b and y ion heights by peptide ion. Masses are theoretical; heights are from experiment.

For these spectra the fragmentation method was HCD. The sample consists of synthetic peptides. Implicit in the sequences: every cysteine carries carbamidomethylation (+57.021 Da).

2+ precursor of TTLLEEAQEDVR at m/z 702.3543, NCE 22
175.119 11 y1
203.103 23 b2
274.187 24 y2
316.187 44 b3
389.214 13 y3
429.271 37 b4
488.223 3 y8++
518.257 23 y4
544.765 11 y9++
558.313 23 b5
601.307 58 y10++
646.315 38 y5
651.830 6 y11++
687.356 16 b6
717.353 52 y6
758.393 12 b7
846.395 67 y7
886.452 7 b8
975.438 100 y8
1015.494 5 b9
1088.522 54 y9
1130.521 7 b10
1201.606 21 y10
1229.590 4 b11
1302.654 1 y11

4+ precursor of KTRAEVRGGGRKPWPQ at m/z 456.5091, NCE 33
147.076 18 y1
244.129 45 y2
343.203 1 b6++
386.251 1 b3
390.227 2 b11+++
406.232 1 y6++
413.235 64 y11+++
421.254 4 b7++
430.208 1 y3
432.925 6 b12+++
434.743 1 y7++
456.249 5 y12+++
465.276 5 b13+++
479.928 1 y13+++
491.764 1 y9++
527.302 100 b14+++
559.653 11 b15+++
586.331 26 b5

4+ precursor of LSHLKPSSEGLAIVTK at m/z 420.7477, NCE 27
147.113 27 y1
174.118 4 y3++
201.123 9 b2
230.660 16 y4++
248.160 65 y2
266.179 4 y5++
338.182 15 b3
347.229 100 y3
425.743 2 b8++
451.266 13 b4
460.313 49 y4
490.264 5 b9++
493.956 1 y14+++
518.775 74 b10++
531.350 35 y5
575.317 52 b11++
579.361 5 b5
610.835 30 b12++
644.434 1 y6
667.377 1 b13++
701.456 1 y7
763.446 2 b7
850.478 1 b8
979.521 2 b9
1036.542 13 b10
1149.626 2 b11
1220.663 2 b12

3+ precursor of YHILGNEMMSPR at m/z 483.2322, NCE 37
175.119 21 y1
272.172 20 y2
301.130 59 b2
359.204 48 y3
414.206 50 b7++
414.214 50 b3
490.244 100 y4
527.298 10 b4
584.319 8 b5
621.285 30 y5
698.362 11 b6
750.327 3 y6
827.405 13 b7
921.392 1 y8
958.445 2 b8

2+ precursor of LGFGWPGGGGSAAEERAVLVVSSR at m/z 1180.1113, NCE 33
175.119 41 y1
262.151 11 y2
349.183 19 y3
375.203 16 b4
448.251 14 y4
547.320 21 y5
561.282 22 b5
660.404 10 y6
822.937 12 y17++
830.509 35 y8
899.974 100 y19++
986.611 21 y9
993.014 21 y20++
1021.524 13 y21++
1095.059 19 y22++
1115.653 37 y10

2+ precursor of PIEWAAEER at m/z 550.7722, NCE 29
175.119 15 y1
211.144 56 b2
304.162 13 y2
340.187 39 b3
433.204 5 y3
502.246 3 y8++
504.241 23 y4
526.266 8 b4
575.278 35 y5
597.303 6 b5
761.358 53 y6
797.383 3 b7
890.400 100 y7
1003.484 19 y8

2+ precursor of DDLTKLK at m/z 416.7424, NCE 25
147.113 22 y1
231.061 58 b2
260.197 18 y2
301.715 29 y5++
344.145 12 b3
359.229 42 y6++
388.292 18 y3
445.193 11 b4
489.340 100 y4
573.288 3 b5
602.424 79 y5
686.372 10 b6
717.451 7 y6